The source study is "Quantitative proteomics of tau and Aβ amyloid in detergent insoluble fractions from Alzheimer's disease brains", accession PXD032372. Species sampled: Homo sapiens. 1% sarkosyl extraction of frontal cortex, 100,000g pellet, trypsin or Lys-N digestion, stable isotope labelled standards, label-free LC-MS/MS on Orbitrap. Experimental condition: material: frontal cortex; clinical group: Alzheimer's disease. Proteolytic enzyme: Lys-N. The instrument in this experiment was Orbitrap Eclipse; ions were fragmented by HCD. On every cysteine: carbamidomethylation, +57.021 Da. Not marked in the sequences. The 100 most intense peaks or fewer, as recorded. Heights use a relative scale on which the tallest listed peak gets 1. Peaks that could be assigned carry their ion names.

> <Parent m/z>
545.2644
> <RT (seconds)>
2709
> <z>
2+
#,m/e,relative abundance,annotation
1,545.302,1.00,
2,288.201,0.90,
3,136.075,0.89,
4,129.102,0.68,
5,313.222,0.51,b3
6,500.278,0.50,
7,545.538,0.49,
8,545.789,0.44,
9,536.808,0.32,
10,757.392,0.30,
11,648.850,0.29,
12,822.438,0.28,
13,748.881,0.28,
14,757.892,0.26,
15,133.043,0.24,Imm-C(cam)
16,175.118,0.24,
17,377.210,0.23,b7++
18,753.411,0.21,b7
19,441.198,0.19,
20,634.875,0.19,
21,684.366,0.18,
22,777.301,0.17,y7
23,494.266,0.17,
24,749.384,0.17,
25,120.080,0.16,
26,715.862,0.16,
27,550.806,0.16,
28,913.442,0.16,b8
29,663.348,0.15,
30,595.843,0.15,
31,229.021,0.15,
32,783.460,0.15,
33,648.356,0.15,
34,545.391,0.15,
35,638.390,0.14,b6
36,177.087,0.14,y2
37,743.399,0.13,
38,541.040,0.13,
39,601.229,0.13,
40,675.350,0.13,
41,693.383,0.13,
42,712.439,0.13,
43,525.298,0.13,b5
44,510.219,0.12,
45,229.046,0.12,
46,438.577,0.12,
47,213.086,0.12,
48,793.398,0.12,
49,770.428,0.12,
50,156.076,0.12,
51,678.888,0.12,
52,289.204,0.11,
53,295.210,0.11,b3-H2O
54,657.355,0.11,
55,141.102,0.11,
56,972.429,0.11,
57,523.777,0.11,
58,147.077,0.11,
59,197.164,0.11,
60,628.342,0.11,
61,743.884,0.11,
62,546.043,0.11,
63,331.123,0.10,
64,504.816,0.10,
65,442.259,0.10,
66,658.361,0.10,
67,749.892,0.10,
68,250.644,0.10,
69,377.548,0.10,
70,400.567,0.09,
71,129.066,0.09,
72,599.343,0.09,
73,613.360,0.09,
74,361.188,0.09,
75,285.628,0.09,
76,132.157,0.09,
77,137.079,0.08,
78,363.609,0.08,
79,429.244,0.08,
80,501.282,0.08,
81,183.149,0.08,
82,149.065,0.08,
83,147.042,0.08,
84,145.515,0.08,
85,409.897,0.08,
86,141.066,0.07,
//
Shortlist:
* KAIPDLDCAS - 0.90
Molecular formula: C45H76N12O17S; Calculated monoisotopic mass: 1088.5172 Da; Precursor mass error: -2.7 ppm; Bonds covered: 5 of 9; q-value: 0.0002; Protein: SRC kinase signaling inhibitor 1 (SRCIN1, Q9C0H9); Location: 943-952